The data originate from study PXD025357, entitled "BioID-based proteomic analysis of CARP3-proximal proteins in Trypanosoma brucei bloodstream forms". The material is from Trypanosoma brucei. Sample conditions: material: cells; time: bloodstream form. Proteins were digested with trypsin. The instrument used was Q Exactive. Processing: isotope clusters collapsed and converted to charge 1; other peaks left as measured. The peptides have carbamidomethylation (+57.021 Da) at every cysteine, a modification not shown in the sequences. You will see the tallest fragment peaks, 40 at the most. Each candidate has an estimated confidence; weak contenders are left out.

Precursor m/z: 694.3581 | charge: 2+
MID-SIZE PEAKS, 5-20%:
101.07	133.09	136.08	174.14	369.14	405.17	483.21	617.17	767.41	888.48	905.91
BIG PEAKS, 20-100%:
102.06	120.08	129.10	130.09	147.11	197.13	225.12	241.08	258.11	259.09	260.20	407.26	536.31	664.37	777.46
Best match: (-17.03)-QIEEQLQEFLK
ID confidence: 0.99
Modified residues: cyclisation to pyroglutamate on the N-terminus
Formula: C63H98N14O21
Theoretical neutral mass: 1386.7031 Da
Matched intensity: 88%
Bonds covered: 8 of 10
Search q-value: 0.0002
Neutral mass: 1386.702 Da
Explained peaks:
147.11 → y1
260.20 → y2
407.26 → y3
536.31 → y4
664.37 → y5
777.46 → y6
225.12 → b2
483.21 → b4
129.10 → y1-18
130.09 → y1-17
888.48 → y7-17
197.13 → a2
241.08 → internal EE-18
258.11 → internal EQ
259.09 → internal EE
101.07 → Q immonium
102.06 → E immonium
120.08 → F immonium